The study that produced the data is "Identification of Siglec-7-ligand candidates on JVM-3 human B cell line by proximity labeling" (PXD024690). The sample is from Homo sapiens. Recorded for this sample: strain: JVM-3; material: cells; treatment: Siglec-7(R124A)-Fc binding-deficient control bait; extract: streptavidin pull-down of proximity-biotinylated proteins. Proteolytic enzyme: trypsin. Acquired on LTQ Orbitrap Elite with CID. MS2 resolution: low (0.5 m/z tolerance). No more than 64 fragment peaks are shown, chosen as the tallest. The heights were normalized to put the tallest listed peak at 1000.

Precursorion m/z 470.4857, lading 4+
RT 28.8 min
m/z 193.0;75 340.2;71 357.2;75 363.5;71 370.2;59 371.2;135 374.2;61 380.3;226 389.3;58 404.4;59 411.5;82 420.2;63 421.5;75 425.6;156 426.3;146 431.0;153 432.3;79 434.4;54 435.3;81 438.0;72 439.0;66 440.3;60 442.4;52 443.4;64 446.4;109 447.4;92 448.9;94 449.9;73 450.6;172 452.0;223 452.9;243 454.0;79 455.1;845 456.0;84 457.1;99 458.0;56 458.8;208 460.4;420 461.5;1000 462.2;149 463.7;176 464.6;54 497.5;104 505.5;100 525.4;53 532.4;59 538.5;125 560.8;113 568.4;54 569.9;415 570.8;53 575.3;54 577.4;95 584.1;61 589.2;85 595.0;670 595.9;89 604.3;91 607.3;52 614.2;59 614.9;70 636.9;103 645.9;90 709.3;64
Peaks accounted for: 371.2 b6 2+ or y3-H2O, 389.3 y3, 460.4 y4, 505.5 y13 3+, 538.5 y14 3+, 569.9 y10 2+, 577.4 b10 2+, 589.2 y5, 604.3 b5, 636.9 b11-H2O 2+, 645.9 b11 2+
Top hit: [+27.9949]-THVTHHPISDHEATLR (0.35); or [+27.9949]-THVTHHPLSDHEATLR (0.35); or THVT[+27.9949]HHPISDHEATLR (0.05); or T[+27.9949]HVTHHPISDHEATLR (0.05)